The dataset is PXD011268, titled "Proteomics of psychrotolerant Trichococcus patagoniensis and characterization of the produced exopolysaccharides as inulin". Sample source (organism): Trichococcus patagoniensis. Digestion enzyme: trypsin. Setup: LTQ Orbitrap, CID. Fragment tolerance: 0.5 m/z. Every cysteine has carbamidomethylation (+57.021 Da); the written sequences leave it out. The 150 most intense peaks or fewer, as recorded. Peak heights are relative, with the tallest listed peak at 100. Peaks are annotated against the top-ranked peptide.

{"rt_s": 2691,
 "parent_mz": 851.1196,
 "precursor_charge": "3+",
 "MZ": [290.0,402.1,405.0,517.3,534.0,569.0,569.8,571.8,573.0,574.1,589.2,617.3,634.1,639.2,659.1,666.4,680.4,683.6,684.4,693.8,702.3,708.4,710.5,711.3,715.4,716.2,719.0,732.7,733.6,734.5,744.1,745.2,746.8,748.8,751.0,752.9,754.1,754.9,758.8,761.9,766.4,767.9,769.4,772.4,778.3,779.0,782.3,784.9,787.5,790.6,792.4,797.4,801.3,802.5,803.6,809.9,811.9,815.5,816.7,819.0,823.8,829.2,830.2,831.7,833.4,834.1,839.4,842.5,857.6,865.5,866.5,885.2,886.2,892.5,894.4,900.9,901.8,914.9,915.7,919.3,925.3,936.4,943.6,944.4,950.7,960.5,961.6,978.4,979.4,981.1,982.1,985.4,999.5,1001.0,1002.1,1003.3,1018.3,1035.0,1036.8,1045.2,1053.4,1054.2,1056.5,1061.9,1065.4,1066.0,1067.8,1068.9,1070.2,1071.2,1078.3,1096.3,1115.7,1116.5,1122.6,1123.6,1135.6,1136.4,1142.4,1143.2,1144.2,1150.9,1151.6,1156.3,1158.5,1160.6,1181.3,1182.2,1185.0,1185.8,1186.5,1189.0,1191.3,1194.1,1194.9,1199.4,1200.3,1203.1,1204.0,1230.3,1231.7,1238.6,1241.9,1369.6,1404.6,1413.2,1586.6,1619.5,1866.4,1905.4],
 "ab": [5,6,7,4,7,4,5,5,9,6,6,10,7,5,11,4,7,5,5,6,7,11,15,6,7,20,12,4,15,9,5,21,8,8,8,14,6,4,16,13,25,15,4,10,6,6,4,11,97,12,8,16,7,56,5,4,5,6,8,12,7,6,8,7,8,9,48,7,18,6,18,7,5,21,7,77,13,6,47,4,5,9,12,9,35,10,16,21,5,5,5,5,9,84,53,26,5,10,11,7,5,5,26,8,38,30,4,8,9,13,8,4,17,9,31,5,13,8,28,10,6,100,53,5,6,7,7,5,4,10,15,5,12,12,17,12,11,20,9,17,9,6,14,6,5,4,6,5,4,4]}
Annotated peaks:
290.0,b3-H2O
517.3,y5
708.4,y14++
719.0,b14++
745.2,y7
748.8,y22+++
758.8,y15++
766.4,b15-H2O++
767.9,y23+++
787.5,y16++
802.5,y8
803.6,y8 isotope
819.0,b16++
866.5,b17-H2O++
900.9,y18++
915.7,y9
950.7,y19++
961.6,b19++
978.4,b9
979.4,b9 isotope
1001.0,y20++
1053.4,b21++
1056.5,y21-H2O++
1065.4,y21++
1115.7,y11
1116.5,y11 isotope
1122.6,y22++
1150.9,y23++
1203.1,b24++
Candidates, best first:
* YSGNETVNIGTGKDLSIGDLASLVK: confident, 99%
PTMs: none | Elemental formula: C110H183N29O40 | Precursor error: +7.5 ppm | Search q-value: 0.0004 | Species: Trichococcus patagoniensis